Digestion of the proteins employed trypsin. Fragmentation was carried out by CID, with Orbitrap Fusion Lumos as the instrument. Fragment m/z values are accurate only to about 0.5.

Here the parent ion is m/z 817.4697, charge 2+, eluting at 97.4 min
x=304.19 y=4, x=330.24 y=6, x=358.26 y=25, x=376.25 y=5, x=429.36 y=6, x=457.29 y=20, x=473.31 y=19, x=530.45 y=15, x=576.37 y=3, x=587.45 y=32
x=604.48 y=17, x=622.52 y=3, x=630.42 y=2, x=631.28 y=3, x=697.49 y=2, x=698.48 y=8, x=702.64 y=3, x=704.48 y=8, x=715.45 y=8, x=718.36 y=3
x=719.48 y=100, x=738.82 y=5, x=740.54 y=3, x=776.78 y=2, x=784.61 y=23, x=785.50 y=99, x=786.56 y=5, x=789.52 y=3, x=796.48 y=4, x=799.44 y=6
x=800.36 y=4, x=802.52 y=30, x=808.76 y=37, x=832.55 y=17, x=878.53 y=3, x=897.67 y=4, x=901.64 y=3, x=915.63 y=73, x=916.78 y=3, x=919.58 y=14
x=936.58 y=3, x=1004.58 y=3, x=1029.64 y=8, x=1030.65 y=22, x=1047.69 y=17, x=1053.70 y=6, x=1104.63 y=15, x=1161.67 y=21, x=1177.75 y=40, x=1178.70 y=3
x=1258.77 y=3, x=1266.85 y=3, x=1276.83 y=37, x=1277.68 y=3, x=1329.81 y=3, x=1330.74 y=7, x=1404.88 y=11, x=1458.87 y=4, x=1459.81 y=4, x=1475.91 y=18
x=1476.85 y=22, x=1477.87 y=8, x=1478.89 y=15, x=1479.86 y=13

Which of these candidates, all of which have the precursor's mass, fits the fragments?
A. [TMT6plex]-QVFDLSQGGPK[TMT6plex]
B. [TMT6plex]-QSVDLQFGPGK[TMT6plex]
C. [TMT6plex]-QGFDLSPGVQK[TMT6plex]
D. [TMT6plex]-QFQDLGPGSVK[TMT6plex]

(A)

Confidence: secure, 99%
Assigned peaks: {"330.24": "a1", "358.26": "b1", "376.25": "y1", "429.36": "a2", "457.29": "b2", "473.31": "y2", "530.45": "y3", "576.37": "a3", "587.45": "y4", "604.48": "b3", "697.49": "y5-H2O", "698.48": "y5-NH3", "715.45": "y5", "719.48": "b4", "784.61": "y6-H2O", "785.50": "y6-NH3", "786.56": "y6-NH3 isotope", "802.52": "y6", "808.76": "precursor-H2O²⁺", "832.55": "b5", "897.67": "y7-H2O", "901.64": "b6-H2O", "915.63": "y7", "916.78": "y7 isotope", "919.58": "b6", "1029.64": "b7-H2O", "1030.65": "y8", "1047.69": "b7", "1104.63": "b8", "1161.67": "b9", "1177.75": "y9", "1178.70": "y9 isotope", "1276.83": "y10", "1277.68": "y10 isotope"}